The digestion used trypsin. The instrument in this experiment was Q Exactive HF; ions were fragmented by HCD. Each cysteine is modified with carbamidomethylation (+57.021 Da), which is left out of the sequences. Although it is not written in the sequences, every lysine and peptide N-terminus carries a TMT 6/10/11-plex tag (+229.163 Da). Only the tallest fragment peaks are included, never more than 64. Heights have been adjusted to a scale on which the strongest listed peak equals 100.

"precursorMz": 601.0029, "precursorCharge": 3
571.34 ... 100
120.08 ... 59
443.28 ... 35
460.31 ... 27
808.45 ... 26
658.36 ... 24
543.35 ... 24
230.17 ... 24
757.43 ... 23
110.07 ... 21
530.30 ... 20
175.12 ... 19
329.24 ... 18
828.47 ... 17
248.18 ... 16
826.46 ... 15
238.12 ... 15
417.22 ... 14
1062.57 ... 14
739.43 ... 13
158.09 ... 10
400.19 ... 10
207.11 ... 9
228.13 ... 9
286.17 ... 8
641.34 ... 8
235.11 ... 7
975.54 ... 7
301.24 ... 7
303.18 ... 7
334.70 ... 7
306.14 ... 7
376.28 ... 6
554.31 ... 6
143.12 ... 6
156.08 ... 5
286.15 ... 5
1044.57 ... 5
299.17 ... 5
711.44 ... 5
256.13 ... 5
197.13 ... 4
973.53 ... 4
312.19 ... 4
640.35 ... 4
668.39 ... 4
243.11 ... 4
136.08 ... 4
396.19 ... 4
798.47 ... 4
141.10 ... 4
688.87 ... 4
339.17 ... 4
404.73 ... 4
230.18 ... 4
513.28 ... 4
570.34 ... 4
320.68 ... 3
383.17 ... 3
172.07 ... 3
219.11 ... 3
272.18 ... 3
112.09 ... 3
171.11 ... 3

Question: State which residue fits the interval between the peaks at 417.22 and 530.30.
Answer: Between the peaks lies a gap of 113.08, matching leucine or isoleucine (L/I), for which the residue mass is 113.08.

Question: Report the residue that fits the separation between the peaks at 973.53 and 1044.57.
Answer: The residue matching the gap of 71.04 is alanine (A), residue mass 71.04.

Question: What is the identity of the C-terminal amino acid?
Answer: Arginine, i.e. R.

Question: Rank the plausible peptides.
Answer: VNQPASFAVQLNGAR
Confidence: very strong

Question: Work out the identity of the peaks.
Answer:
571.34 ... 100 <b3>
120.08 ... 59 <imm(F)>
443.28 ... 35 <b2>
460.31 ... 27 <none>
808.45 ... 26 <b6-H2O>
658.36 ... 24 <y6>
543.35 ... 24 <a3>
230.17 ... 24 <tag ion>
757.43 ... 23 <y7>
110.07 ... 21 <none>
530.30 ... 20 <y5>
175.12 ... 19 <y1>
329.24 ... 18 <b1>
828.47 ... 17 <y8>
248.18 ... 16 <none>
826.46 ... 15 <b6>
238.12 ... 15 <int. PAS-H2O>
417.22 ... 14 <y4>
1062.57 ... 14 <y10>
739.43 ... 13 <b5>
158.09 ... 10 <y1-NH3>
400.19 ... 10 <y4-NH3>
207.11 ... 9 <int. SF-CO>
228.13 ... 9 <int. VQ>
286.17 ... 8 <none>
641.34 ... 8 <y6-NH3>
235.11 ... 7 <int. SF>
975.54 ... 7 <y9>
301.24 ... 7 <a1>
303.18 ... 7 <y3>
334.70 ... 7 <none>
306.14 ... 7 <int. ASF>
376.28 ... 6 <none>
554.31 ... 6 <b3-NH3>
143.12 ... 6 <int. AV-CO>
156.08 ... 5 <none>
286.15 ... 5 <y3-NH3>
1044.57 ... 5 <b8>
299.17 ... 5 <int. AVQ>
711.44 ... 5 <a5>
256.13 ... 5 <int. PAS>
197.13 ... 4 <none>
973.53 ... 4 <b7>
312.19 ... 4 <none>
640.35 ... 4 <none>
668.39 ... 4 <b4>
243.11 ... 4 <int. NQ>
136.08 ... 4 <none>
396.19 ... 4 <none>
798.47 ... 4 <a6>
141.10 ... 4 <none>
688.87 ... 4 <none>
339.17 ... 4 <none>
404.73 ... 4 <none>
230.18 ... 4 <none>
513.28 ... 4 <y5-NH3>
570.34 ... 4 <none>
320.68 ... 3 <none>
383.17 ... 3 <none>
172.07 ... 3 <int. NG>
219.11 ... 3 <int. FA>
272.18 ... 3 <none>
112.09 ... 3 <imm(R-NH3)>
171.11 ... 3 <int. AV>

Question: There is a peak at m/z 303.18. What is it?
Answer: The signal at m/z 303.18 corresponds to y3, namely the last 3 residues (GAR), charge 1+.